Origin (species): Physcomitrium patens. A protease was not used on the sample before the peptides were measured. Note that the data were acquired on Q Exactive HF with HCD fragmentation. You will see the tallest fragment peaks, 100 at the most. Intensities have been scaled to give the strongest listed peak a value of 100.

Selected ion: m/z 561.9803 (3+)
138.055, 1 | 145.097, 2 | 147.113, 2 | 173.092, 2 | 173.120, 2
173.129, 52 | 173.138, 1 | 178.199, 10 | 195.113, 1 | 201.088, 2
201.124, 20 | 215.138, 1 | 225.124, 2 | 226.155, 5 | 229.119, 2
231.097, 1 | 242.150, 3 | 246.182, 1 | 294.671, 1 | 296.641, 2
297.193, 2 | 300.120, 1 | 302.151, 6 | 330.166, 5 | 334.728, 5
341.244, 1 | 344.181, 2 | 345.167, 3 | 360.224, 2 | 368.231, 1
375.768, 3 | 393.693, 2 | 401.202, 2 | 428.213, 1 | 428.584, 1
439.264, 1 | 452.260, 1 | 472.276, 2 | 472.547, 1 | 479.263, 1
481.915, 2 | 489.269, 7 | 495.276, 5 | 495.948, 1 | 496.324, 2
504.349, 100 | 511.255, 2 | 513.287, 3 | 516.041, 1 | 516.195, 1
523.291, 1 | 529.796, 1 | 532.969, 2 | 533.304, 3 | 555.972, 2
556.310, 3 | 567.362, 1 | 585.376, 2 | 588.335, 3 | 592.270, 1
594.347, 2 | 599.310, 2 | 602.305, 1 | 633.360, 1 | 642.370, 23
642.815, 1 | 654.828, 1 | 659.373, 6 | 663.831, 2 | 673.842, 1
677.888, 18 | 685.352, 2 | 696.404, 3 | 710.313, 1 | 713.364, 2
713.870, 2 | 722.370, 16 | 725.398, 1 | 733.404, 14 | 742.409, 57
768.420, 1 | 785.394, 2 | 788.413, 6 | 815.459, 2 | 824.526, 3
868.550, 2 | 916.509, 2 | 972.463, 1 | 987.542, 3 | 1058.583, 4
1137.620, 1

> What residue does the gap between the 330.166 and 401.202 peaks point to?
The gap equals 71.036 and corresponds to alanine (A), which has a residue mass of 71.037.

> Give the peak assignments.
147.113,y1+
246.182,y2+
360.224,y3+
489.269,y4+
588.335,y5+
294.671,y5++
659.373,y6+
788.413,y7+
916.509,y8+
987.542,y9+
1058.583,y10+
529.796,y10++
642.370,y12++
677.888,y13++
452.260,y13+++
742.409,y14++
495.276,y14+++
532.969,y15+++
201.124,b2+
330.166,b3+
401.202,b4+
768.420,b8+
513.287,b10++
633.360,y12-H2O++
733.404,y14-H2O++
173.129,a2+
555.972,parent-H2O+++
556.310,parent-NH3+++
173.092,int. EA-CO
201.088,int. EA
226.155,int. PK
229.119,int. VE
297.193,int. APK
368.231,int. APKA
496.324,int. PKAAK
533.304,y15+++ 13C

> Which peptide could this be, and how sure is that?
SIEAPKAAKEAVENVK (confidence 99%)